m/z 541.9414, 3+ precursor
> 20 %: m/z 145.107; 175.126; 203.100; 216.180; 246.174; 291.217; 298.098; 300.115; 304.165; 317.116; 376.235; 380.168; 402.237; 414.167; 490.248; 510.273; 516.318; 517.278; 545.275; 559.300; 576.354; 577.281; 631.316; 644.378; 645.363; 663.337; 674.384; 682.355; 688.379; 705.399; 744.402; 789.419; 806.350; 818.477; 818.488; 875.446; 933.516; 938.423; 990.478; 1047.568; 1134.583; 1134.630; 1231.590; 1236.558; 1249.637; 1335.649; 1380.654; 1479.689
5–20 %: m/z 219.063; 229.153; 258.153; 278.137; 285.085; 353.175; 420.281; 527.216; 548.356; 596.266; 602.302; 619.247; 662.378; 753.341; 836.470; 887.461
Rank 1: [iTRAQ4plex]-VMDSNDLEK[iTRAQ4plex]ER (confident)
Modifications: an iTRAQ 4-plex tag on the N-terminus and an iTRAQ 4-plex tag on K9 | Calculated mass: 1622.8178 Da | Intensity explained: 36% | Cleavages seen: 9 of 10 | Measured neutral mass: 1622.802 Da
Assigned peaks:
| m/z | ion |
|---|---|
| 304.165 | y2 +ER |
| 576.354 | y3 +K[iTRAQ4plex] |
| 705.399 | y4 +E |
| 818.488 | y5 +L |
| 933.516 | y6 +D |
| 1047.568 | y7 +N |
| 1134.583 | y8 +S |
| 1249.637 | y9 +D |
| 1380.654 | y10 +M |
| 490.248 | b3 +[iTRAQ4plex]-VMD |
| 577.281 | b4 +S |
| 806.350 | b6 +ND |
| 688.379 | y4-NH3 |
| 1231.590 | y9-H2O |
| 216.180 | a1 |
| 644.378 | int(LEK[iTRAQ4plex]E) |

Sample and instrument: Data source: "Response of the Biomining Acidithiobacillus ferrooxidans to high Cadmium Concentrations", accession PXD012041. The sample under study is from Acidithiobacillus ferrooxidans ATCC 53993. Sample conditions: strain: ATCC 53993; material: cells; itraq mix: control (114), adapted to 100 mM CdSO4 (115), 60 min shock in 75 mM CdSO4 (116). Proteolysis was carried out with trypsin. Instrument of acquisition: TripleTOF 5600.